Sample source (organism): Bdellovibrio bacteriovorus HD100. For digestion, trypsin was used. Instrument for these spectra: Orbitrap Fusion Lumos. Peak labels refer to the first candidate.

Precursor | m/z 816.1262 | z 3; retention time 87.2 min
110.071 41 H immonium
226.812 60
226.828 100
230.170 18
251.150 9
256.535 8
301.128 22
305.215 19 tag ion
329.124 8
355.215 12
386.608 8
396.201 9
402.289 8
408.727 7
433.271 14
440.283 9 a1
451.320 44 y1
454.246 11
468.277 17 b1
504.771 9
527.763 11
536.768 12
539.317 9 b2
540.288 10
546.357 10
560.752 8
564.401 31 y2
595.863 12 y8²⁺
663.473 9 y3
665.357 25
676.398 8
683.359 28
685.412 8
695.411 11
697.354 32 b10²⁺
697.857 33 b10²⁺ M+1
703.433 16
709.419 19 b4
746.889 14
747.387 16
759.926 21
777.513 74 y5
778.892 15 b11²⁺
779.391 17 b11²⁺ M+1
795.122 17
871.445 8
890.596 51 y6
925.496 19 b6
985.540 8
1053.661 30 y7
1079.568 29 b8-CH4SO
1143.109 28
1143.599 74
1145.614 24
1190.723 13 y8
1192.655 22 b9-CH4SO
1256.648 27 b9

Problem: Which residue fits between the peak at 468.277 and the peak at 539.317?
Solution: It works out to 71.040, which fits alanine (A) (residue mass 71.037).

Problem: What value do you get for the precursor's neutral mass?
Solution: 2445.357 Da; that is (m/z − 1.00728) times 3.

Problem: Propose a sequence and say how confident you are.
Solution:
#1 (+304.21)-YAGLSEM(+15.99)ALHYIGGVLK(+304.21) [very strong]

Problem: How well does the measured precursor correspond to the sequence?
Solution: Calculated m/z 816.1268 implies an error of -0.8 ppm.

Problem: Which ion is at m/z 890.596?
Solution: It is y6 at m/z 890.596: the last 6 residues (IGGVLK), charge 1+.

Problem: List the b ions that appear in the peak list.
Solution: b1, b2, b4, b6, b9, b10 and b11.

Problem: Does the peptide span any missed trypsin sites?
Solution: Missed sites: 0.